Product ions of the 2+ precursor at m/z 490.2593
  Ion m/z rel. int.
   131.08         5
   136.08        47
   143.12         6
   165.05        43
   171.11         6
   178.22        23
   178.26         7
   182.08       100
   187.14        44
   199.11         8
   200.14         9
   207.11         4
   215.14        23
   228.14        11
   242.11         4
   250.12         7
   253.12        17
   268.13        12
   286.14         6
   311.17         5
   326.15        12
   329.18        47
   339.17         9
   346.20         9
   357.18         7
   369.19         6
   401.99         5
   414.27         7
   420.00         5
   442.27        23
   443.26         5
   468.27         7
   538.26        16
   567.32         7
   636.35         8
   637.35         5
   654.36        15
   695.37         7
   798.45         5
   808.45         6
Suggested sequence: TLNLPTSAY (firm, 98%)
Modifications: none; Precursor mass error: +1.9 ppm; Matched intensity: 66%; Backbone bonds with an ion: 5 of 8; Neutral mass: 978.504 Da; Peptide ends: one end was not made by the enzyme
Fragment assignments: y_1+ +Y (182.08), y_2+ +A (253.12), y_5+ +PTS (538.26), b_2+ +TL (215.14), b_3+ +N (329.18), b_4+ +L (442.27), b_8+ (798.45), b_3-H2O+ (311.17), a_2+ (187.14), a_4+ (414.27), internal-PT-CO (171.11), internal-PT (199.11), internal-LN-CO (200.14), internal-LN (228.14), internal-PTS-H2O (268.13), internal-PTS (286.14), internal-PTSA (357.18), immonium Y (136.08)

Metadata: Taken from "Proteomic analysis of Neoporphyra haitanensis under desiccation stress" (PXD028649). The sample was obtained from Pyropia haitanensis. Conditions of this sample: material: thalli; treatment: desiccation to 5% relative water content. The sample was digested using trypsin. Which instrument and fragmentation? Orbitrap Fusion Lumos and HCD.